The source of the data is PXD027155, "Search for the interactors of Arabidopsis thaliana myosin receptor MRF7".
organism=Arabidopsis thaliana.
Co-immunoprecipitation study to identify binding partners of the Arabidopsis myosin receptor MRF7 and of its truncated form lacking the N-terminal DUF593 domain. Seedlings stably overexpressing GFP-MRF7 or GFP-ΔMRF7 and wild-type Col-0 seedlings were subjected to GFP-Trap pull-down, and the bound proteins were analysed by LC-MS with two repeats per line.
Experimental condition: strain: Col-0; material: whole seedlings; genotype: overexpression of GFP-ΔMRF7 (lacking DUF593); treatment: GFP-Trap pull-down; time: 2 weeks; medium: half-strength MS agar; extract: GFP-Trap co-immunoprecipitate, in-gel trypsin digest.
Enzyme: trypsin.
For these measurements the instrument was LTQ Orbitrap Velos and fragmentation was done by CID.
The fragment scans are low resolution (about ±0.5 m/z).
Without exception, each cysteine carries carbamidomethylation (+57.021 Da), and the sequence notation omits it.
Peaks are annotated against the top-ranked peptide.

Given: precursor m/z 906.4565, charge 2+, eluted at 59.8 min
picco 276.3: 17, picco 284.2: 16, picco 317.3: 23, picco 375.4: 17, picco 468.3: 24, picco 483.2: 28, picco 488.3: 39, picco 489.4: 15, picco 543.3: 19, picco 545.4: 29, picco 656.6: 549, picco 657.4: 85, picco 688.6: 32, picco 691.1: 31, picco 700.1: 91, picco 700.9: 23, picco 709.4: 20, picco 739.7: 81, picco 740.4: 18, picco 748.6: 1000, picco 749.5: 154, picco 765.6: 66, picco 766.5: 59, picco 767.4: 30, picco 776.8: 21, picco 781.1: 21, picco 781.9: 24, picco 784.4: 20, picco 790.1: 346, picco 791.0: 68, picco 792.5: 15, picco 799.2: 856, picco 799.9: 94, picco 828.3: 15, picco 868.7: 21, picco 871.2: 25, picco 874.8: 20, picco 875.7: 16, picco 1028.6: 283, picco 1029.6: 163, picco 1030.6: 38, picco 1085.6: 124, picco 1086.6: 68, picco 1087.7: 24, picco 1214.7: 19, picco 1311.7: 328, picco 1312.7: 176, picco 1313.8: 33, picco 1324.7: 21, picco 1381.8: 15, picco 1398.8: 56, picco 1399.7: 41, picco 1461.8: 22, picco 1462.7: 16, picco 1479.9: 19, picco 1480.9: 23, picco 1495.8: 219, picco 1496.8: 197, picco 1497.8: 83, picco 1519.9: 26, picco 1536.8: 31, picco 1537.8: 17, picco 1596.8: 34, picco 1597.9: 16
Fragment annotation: no assignments
Best hit: no reliable match
Precursor neutral mass: 1810.898 Da